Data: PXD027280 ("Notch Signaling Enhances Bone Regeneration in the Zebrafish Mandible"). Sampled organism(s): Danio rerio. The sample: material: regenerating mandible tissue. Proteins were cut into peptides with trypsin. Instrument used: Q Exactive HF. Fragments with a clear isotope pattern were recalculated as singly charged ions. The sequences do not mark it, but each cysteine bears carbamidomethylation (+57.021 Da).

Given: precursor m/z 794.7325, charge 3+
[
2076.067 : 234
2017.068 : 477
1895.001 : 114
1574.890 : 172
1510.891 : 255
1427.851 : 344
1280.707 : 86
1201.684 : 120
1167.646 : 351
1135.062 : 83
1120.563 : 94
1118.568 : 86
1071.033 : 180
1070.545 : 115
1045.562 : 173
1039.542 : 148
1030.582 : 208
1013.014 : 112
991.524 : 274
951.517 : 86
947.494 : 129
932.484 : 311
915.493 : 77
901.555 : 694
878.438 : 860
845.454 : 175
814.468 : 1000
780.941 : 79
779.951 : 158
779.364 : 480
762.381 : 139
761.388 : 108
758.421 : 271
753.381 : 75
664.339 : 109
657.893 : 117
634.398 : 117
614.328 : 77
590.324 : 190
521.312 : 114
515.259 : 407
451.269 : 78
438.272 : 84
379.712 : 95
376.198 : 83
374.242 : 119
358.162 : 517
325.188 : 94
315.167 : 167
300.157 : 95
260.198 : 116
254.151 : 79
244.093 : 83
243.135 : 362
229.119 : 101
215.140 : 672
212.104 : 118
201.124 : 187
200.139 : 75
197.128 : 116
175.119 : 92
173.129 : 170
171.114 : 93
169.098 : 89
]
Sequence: IEDMAM(+15.99)FTFLHEPAVLFNLK [0.95]
Modifications: oxidation on M6
Formula: C111H168N24O30S2
Theoretical neutral mass: 2381.1800 Da
Backbone bonds with an ion: 11 of 19
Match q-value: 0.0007
Residues whose order the peaks leave open: A5-L10, P13-V15, L19-K20
Matched peaks:
[
2076.067 : 234 [y18-CH4SO]
2017.068 : 477 [unassigned]
1895.001 : 114 [unassigned]
1574.890 : 172 [unassigned]
1510.891 : 255 [unassigned]
1427.851 : 344 [unassigned]
1280.707 : 86 [unassigned]
1201.684 : 120 [unassigned]
1167.646 : 351 [y10]
1135.062 : 83 [y19²⁺]
1120.563 : 94 [unassigned]
1118.568 : 86 [unassigned]
1071.033 : 180 [unassigned]
1070.545 : 115 [y18²⁺]
1045.562 : 173 [unassigned]
1039.542 : 148 [unassigned]
1030.582 : 208 [y9]
1013.014 : 112 [y17²⁺]
991.524 : 274 [unassigned]
951.517 : 86 [unassigned]
947.494 : 129 [y16²⁺]
932.484 : 311 [unassigned]
915.493 : 77 [unassigned]
901.555 : 694 [y8]
878.438 : 860 [unassigned]
845.454 : 175 [unassigned]
814.468 : 1000 [unassigned]
780.941 : 79 [unassigned]
779.951 : 158 [unassigned]
779.364 : 480 [unassigned]
762.381 : 139 [unassigned]
761.388 : 108 [unassigned]
758.421 : 271 [unassigned]
753.381 : 75 [unassigned]
664.339 : 109 [unassigned]
657.893 : 117 [unassigned]
634.398 : 117 [y5]
614.328 : 77 [unassigned]
590.324 : 190 [unassigned]
521.312 : 114 [y4]
515.259 : 407 [unassigned]
451.269 : 78 [unassigned]
438.272 : 84 [unassigned]
379.712 : 95 [unassigned]
376.198 : 83 [unassigned]
374.242 : 119 [y3]
358.162 : 517 [b3]
325.188 : 94 [unassigned]
315.167 : 167 [unassigned]
300.157 : 95 [unassigned]
260.198 : 116 [y2]
254.151 : 79 [unassigned]
244.093 : 83 [unassigned]
243.135 : 362 [b2]
229.119 : 101 [unassigned]
215.140 : 672 [a2]
212.104 : 118 [unassigned]
201.124 : 187 [unassigned]
200.139 : 75 [unassigned]
197.128 : 116 [unassigned]
175.119 : 92 [unassigned]
173.129 : 170 [unassigned]
171.114 : 93 [unassigned]
169.098 : 89 [unassigned]
]